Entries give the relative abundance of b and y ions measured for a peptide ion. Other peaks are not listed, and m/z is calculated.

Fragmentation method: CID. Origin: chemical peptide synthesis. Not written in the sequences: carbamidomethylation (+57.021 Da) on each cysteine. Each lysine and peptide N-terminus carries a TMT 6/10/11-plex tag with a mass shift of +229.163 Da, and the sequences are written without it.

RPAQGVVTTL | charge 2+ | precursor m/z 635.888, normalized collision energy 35
233.150 9 y2
334.197 4 y3
370.224 10 b5^2
386.271 15 b1
419.758 37 b6^2
469.293 67 b7^2
519.817 57 b8^2
554.361 3 b3
570.340 100 b9^2
682.420 6 b4
739.441 4 b5
838.510 27 b6
885.504 9 y9
937.578 45 b7
1038.626 15 b8
1139.673 2 b9

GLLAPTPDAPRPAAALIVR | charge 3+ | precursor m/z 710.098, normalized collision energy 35
400.276 4 b2
513.360 7 b3
532.340 3 y10^2
567.859 100 y11^2
584.397 12 b4
625.372 2 y12^2
642.430 1 y6
659.888 3 b11^2
673.899 3 y13^2
681.450 2 b5
772.949 10 y15^2
779.451 1 b14^2
782.497 4 b6
808.468 7 y16^2
810.520 7 y8
814.970 2 b15^2
865.010 8 y17^2
871.512 9 b16^2
921.552 2 y18^2
928.054 9 b17^2
977.588 8 b18^2
994.577 25 b8
1065.614 2 b9

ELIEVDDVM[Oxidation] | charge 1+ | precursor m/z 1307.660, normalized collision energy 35
472.297 8 b2
585.381 15 b3
714.424 29 b4
813.492 26 b5
928.519 51 b6
1043.546 100 b7
1142.614 96 b8

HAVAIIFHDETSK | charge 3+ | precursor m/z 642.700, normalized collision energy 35
269.171 8 b3^2
304.690 12 b4^2
347.203 15 y4^2
361.232 23 b5^2
367.229 12 b1
376.276 50 y1
404.716 8 y5^2
417.774 23 b6^2
438.266 8 b2
463.308 35 y2
473.246 85 y6^2
491.308 19 b7^2
537.335 19 b3
546.780 38 y7^2
559.837 31 b8^2
564.355 58 y3
603.322 35 y8^2
608.372 54 b4
617.351 100 b9^2
659.864 8 y9^2
681.872 35 b10^2
693.398 62 y4
695.382 8 y10^2
721.456 58 b5
732.396 23 b11^2
744.917 15 y11^2
775.912 23 b12^2
780.435 19 y12^2
808.425 100 y5
834.540 58 b6
945.484 38 y6
981.608 54 b7
1092.552 12 y7